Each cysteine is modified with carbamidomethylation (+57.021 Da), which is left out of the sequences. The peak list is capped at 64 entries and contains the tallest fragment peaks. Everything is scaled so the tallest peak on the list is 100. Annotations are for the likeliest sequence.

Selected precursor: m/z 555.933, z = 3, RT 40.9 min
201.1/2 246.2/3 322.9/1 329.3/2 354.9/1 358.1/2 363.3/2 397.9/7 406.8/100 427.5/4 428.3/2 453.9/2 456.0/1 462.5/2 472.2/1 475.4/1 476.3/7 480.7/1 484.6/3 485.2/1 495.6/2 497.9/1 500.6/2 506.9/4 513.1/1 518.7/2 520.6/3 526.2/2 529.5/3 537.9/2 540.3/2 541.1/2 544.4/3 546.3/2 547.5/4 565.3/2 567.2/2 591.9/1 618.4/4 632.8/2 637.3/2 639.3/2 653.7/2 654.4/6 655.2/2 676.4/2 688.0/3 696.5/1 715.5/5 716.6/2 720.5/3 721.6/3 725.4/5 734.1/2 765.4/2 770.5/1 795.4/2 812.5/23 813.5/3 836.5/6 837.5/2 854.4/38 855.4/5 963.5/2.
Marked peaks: 246.2: y_2 +AR, 547.5: y_5 +ATE, 618.4: y_6 +A, 715.5: y_7 +P, 812.5: y_8 +P, 406.8: y_8++, 506.9: y_10++ +AE, 654.4: b_7, 725.4: b_8 +A, 854.4: b_9 +E, 836.5: b_9-H2O, 655.2: b_7 iso1, 716.6: y_7 iso1, 813.5: y_8 iso1, 837.5: b_9-H2O iso1, 855.4: b_9 iso1
Best candidate: AQDGPGQAEPPAATEAR 0.99
Modified residues: none
Theoretical neutral mass: 1664.7754 Da
Explained intensity: 67%
Bond coverage: 7 of 16
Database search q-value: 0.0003
Measured neutral mass: 1664.777 Da

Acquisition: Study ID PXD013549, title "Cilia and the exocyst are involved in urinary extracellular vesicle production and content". The biological material was derived from Canis lupus familiaris. Sample details: strain: MDCK; material: extracellular vesicles from conditioned medium; medium: MEM with 5% exosome-depleted FBS; extract: ultracentrifugation pellet, tryptic digest. The digestion used trypsin. The mass spectrometer used for acquisition was LTQ Orbitrap Elite. Fragment tolerance: 0.5 m/z.